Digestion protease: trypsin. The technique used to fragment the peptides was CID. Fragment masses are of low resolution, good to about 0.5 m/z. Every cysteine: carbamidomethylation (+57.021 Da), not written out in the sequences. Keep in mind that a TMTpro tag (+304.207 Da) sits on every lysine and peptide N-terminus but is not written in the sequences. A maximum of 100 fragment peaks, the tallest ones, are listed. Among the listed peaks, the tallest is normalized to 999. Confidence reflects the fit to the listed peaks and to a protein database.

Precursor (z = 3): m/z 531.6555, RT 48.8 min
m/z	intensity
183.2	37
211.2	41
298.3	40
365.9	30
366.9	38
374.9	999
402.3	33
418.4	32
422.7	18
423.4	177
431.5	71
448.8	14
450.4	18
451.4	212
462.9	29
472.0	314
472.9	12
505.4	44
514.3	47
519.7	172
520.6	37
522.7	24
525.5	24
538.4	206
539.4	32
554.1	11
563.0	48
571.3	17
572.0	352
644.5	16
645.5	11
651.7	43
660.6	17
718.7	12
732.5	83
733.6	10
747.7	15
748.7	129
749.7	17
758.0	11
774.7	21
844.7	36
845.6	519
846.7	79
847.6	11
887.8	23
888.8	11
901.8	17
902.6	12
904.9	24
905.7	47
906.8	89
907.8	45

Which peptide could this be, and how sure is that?
SQPDLPISK (confidence 99%)

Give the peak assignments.
451.4 (y1) | 538.4 (y2) | 651.7 (y3) | 748.7 (y4) | 374.9 (y4^2+) | 431.5 (y5^2+) | 732.5 (b4) | 366.9 (b4^2+) | 845.6 (b5) | 423.4 (b5^2+) | 472.0 (b6^2+) | 572.0 (b8^2+) | 365.9 (y4-H2O^2+) | 462.9 (b6-H2O^2+) | 519.7 (b7-H2O^2+) | 563.0 (b8-H2O^2+) | 539.4 (y2 isotope) | 733.6 (b4 isotope) | 749.7 (y4 isotope) | 846.7 (b5 isotope)